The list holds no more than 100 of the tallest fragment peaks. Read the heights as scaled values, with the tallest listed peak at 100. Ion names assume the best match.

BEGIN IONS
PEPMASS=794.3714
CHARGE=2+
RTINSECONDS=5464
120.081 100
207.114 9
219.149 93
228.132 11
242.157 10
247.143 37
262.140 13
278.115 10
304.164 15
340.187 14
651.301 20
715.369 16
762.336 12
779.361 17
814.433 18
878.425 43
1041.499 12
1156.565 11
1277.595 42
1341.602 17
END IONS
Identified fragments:
y2 +DK 262.140
y5 +EM(+15.99)L 651.301
y6 +Q 779.361
y7 +V 878.425
y8 +Y 1041.499
y11 +GEN 1341.602
b2 +VF 247.143
b3 +G 304.164
y6-NH3 762.336
y7-CH4SO 814.433
y11-CH4SO 1277.595
a2 219.149
int. VQ 228.132
int. NY 278.115
immonium F 120.081
Putative peptide: VFGENYVQEM(+15.99)LDK
How sure: high
Could also be: none found
Elemental formula: C70H106N16O24S
Mass error: -0.3 ppm
Matched intensity: 88%
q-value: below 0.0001
Protein: Pyridoxal phosphate homeostasis protein (CHLRE_01g010848v5, A0A2K3E5D8)
Residues: 54-66
Protein's organism: Chlamydomonas reinhardtii

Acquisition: Sample from Chlamydomonas reinhardtii. The sample: material: soluble secretome of mating gametes; extract: SDS-PAGE gel slice, tryptic digest. Peptides were produced with trypsin as the protease. MS instrument: Orbitrap Fusion.